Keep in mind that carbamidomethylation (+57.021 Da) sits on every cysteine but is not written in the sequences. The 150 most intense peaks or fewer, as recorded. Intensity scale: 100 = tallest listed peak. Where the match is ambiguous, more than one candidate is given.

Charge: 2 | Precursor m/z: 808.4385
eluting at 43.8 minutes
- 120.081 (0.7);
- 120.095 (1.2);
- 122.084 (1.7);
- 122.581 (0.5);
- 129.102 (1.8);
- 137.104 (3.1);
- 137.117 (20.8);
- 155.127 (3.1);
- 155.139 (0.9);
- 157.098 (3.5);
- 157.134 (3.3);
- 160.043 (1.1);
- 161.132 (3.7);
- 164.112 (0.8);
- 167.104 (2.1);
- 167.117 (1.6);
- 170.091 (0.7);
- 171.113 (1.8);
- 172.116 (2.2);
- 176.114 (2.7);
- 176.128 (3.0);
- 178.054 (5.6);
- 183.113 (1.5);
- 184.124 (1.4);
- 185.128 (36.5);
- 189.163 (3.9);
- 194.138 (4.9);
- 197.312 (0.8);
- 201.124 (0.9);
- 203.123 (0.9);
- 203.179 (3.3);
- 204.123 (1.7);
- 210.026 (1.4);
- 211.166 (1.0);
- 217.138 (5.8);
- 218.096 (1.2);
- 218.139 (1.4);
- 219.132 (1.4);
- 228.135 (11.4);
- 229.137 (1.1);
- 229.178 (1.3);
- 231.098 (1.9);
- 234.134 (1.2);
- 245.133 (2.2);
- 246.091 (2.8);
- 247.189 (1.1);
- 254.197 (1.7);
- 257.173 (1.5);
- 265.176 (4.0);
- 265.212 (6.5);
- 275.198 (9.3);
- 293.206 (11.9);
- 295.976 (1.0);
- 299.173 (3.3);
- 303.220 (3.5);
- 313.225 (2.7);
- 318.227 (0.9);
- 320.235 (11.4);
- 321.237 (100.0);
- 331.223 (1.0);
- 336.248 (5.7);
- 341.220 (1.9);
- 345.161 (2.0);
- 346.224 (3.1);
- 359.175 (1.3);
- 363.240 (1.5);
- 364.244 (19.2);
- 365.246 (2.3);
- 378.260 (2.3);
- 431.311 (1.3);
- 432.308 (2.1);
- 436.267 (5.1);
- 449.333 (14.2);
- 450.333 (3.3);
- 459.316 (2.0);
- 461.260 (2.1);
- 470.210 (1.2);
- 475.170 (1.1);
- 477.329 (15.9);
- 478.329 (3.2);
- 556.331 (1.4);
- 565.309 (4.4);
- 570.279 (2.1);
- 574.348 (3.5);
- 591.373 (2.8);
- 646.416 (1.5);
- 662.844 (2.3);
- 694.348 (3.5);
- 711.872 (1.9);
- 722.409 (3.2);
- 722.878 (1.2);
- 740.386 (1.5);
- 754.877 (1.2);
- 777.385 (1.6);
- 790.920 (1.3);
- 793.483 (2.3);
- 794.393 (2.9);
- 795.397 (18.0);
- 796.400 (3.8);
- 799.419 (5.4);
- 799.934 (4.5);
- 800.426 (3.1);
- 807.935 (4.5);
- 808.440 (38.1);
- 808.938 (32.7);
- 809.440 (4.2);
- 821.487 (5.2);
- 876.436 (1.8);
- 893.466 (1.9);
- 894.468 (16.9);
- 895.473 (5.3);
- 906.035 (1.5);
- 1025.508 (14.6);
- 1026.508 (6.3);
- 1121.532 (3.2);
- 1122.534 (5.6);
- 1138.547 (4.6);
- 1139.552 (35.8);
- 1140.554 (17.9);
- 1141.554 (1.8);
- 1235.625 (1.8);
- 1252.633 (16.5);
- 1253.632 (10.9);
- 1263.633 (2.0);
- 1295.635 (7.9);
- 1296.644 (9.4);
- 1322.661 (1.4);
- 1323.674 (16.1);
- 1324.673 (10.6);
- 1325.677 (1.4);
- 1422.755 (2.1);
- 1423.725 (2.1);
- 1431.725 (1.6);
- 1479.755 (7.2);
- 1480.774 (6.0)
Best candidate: K[Label:13C(6)15N(2)]GVAINMVTEEDK[Label:13C(6)15N(2)]R[Label:13C(6)15N(4)]
Probability: 0.99
PTMs: a heavy SILAC label on K1, a heavy SILAC label on K13 and a heavy SILAC label on R14
Chemical formula: C48[13C]18H116N12[15N]8O23S
Calculated mass: 1614.8610 Da
Error: +0.9 ppm
Explained intensity: 78%
Bond coverage: 13 of 13
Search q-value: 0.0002
From protein: Eukaryotic initiation factor 4A-I (EIF4A1, P60842)
Taxon: Homo sapiens
Order not fixed by the main ion series: none
Ion assignments:
321.237  y2
808.440  precursor(2+)
185.128  y1
1139.552  y9
808.938  precursor(2+) 13C
364.244  b4
795.397  y6
1140.554  y9 13C
894.468  y7
1252.633  y10
1323.674  y11
477.329  b5
1025.508  y8
449.333  a5
293.206  b3
228.135  internal IN
1253.632  y10 13C
1324.673  y11 13C
1296.644  b12 13C
275.198  b3-H2O
1295.635  b12
1479.755  y13
265.212  a3
1026.508  y8 13C
336.248  a4
1122.534  y9-NH3
895.473  y7 13C
821.487  b8
436.267  y3
194.138  b2
799.934  precursor-NH3(2+)
565.309  y4
809.440  precursor(2+) 13C2
796.400  y6 13C
694.348  y5
157.098  internal GV
574.348  b6-NH3
299.173  internal AIN
450.333  a5 13C
722.409  b7
478.329  b5 13C
1121.532  y9-H2O
176.128  b2-H2O
246.091  internal NM
591.373  b6
793.483  a8
365.246  b4 13C
1422.755  y12
570.279  y9(2+)
345.161  internal NMV
459.316  b5-H2O
341.220  internal GVAI
231.098  internal TE
711.872  y12(2+)
129.102  internal GV-CO
171.113  internal VA
1141.554  y9 13C2
167.117  y1-H2O
777.385  y6-H2O
183.113  internal VT-H2O
740.386  y13(2+)
1325.677  y11 13C2
359.175  internal INM
218.096  internal NM-CO
475.170  internal TEED
229.137  internal IN 13C
201.124  internal VT

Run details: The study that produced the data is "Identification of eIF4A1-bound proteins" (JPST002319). The sample comes from Homo sapiens. Protease for the digest: trypsin. Recorded on Q Exactive.